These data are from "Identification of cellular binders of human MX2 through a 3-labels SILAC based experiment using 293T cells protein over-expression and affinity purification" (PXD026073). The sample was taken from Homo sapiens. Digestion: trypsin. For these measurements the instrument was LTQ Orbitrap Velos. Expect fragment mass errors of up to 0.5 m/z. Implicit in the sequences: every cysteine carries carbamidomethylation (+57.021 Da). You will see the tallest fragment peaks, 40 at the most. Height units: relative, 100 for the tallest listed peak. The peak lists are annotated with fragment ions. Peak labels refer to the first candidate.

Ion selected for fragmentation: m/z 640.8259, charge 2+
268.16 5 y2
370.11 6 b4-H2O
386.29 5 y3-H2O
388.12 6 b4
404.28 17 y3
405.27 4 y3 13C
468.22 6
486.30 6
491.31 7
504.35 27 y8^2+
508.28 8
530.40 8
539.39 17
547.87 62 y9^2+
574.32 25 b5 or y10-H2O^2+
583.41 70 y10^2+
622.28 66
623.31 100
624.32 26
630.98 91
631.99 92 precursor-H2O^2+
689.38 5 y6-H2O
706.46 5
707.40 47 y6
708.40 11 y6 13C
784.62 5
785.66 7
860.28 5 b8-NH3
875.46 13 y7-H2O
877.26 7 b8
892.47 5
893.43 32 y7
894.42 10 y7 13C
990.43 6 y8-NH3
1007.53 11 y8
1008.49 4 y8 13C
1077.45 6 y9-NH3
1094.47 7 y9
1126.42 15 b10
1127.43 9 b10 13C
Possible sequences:
* DASNWSTDK[Label:13C(6)15N(2)]LK[Label:13C(6)15N(2)] [0.99]
Molecular formula: C42[13C]12H85N11[15N]4O20; Precursor error: -0.5 ppm; Bond coverage: 8 of 10; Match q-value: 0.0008; Protein: Activator of 90 kDa heat shock protein ATPase homolog 1 (AHSA1, O95433); Organism: Homo sapiens; Measured neutral mass: 1279.637 Da; Residues whose order the peaks leave open: S6-D8